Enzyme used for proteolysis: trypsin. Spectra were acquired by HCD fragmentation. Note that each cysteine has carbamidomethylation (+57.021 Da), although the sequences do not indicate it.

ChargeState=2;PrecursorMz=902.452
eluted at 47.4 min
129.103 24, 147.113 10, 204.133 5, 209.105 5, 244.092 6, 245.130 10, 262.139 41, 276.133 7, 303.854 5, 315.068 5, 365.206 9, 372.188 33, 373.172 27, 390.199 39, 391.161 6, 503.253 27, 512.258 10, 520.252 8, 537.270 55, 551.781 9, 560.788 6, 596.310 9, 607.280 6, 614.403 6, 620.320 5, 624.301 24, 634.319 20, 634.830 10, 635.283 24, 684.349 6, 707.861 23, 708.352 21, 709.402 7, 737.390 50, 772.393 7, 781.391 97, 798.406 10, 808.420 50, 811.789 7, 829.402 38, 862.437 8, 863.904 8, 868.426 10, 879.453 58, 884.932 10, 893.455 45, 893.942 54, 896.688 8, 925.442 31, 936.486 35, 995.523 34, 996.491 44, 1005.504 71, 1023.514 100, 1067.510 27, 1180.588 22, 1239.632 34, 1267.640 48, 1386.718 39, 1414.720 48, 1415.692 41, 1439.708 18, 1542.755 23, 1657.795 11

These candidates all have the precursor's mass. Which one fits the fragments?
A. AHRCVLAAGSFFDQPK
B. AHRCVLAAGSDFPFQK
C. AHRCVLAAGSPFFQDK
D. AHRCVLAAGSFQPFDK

Answer C: AHRCVLAAGSPFFQDK. Match counts for b and y ions: 21 for A, 20 for B, 29 for C and 23 for D.

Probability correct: 99%
Annotation:
129.103,y1-H2O
147.113,y1
209.105,b2
244.092,internal QD
245.130,internal PF
262.139,y2
276.133,internal FQ
365.206,b3
372.188,y3-H2O
373.172,y3-NH3
390.199,y3
391.161,internal FQD
503.253,b10-H2O^2
512.258,b10^2
537.270,y4
551.781,b11-H2O^2
560.788,b11^2
596.310,a5
607.280,b5-NH3
624.301,b5
634.319,b12^2
635.283,internal PFFQD
707.861,b13^2
737.390,b6
781.391,y6
798.406,y14^2
808.420,b7
829.402,b15^2
862.437,b8-NH3
868.426,y7
879.453,b8
893.455,parent-H2O^2
893.942,parent-NH3^2
925.442,y8
936.486,b9
995.523,a10
996.491,y9
1005.504,b10-H2O
1023.514,b10
1067.510,y10
1180.588,y11
1267.640,b12
1386.718,a13
1414.720,b13
1439.708,y13
1542.755,b14
1657.795,b15